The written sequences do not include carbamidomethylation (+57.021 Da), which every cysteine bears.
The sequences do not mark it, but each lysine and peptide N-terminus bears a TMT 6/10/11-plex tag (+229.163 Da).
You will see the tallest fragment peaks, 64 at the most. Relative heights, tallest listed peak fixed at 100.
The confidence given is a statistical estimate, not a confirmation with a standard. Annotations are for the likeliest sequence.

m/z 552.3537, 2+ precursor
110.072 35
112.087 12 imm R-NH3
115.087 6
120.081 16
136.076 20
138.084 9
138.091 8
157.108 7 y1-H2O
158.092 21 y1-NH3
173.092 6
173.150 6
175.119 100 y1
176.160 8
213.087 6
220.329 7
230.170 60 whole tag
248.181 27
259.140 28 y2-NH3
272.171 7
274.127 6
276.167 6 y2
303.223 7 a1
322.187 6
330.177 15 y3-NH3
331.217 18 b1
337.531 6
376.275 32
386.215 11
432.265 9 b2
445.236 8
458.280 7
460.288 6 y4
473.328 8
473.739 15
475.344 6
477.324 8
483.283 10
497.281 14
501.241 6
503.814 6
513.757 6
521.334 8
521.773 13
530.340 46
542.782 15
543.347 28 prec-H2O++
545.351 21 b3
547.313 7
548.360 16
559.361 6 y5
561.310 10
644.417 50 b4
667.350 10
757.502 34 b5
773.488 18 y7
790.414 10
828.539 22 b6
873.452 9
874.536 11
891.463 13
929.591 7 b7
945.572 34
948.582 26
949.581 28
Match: TTLVLATR
Probability: 99%
Modified residues: only the fixed ones
Formula: C46[13C]4H91N12[15N]O14
Explained intensity: 45%
Neutral mass: 1102.693 Da
Residues whose order the peaks leave open: none

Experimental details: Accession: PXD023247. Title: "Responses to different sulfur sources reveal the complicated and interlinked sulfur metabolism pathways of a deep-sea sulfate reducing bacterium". Sample: Oceanidesulfovibrio marinus. Digestion protease: trypsin. Precursors were fragmented using HCD; instrument: Q Exactive Plus.